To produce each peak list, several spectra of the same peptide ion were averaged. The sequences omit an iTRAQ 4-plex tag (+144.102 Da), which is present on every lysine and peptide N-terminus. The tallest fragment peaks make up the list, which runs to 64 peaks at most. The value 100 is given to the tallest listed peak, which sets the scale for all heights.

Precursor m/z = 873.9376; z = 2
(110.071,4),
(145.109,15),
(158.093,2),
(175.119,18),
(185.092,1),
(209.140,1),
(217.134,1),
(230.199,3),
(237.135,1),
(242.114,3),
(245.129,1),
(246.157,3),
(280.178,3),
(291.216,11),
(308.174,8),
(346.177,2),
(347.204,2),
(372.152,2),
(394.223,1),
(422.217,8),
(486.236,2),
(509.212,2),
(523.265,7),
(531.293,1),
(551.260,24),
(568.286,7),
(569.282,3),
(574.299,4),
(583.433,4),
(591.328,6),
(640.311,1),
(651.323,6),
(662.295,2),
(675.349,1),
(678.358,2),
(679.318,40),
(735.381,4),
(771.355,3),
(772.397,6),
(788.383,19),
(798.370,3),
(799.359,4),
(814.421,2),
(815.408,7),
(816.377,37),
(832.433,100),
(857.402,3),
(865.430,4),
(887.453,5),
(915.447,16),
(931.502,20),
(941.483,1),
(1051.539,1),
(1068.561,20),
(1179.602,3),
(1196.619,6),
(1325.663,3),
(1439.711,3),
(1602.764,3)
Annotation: 175.119 [y1] | 246.157 [y2] | 347.204 [y3] | 591.328 [y5] | 678.358 [y6] | 735.381 [y7] | 832.433 [y8] | 931.502 [y9] | 1068.561 [y10] | 1196.619 [y11] | 1325.663 [y12] | 1439.711 [y13] | 308.174 [b1] | 422.217 [b2] | 551.260 [b3] | 679.318 [b4] | 816.377 [b5] | 915.447 [b6] | 158.093 [y1-NH3] | 574.299 [y5-NH3] | 814.421 [y8-H2O] | 815.408 [y8-NH3] | 1179.602 [y11-NH3] | 662.295 [b4-NH3] | 798.370 [b5-H2O] | 280.178 [a1] | 394.223 [a2] | 523.265 [a3] | 651.323 [a4] | 788.383 [a5] | 887.453 [a6] | 865.430 [precursor-NH3 2+] | 185.092 [internal-SP] | 209.140 [internal-HV-CO] | 217.134 [internal-PF-CO] | 237.135 [internal-HV] | 242.114 [internal-PGS] | 245.129 [internal-PF] | 346.177 [internal-PFT] | 372.152 [internal-NEQ] | 486.236 [internal-PGSPF] | 509.212 [internal-NEQH] | 110.071 [imm H] | 145.109 [whole tag]
Peptide call: YNEQHVPGSPFTAR
Reliability: 99%
Other possibilities: none close
Modifications: only the fixed ones
Monoisotopic mass: 1745.8607 Da
Explained intensity: 89%
Bonds covered: 12 of 13

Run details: Species of origin: Plasmodium falciparum. Note that fragmentation was by HCD.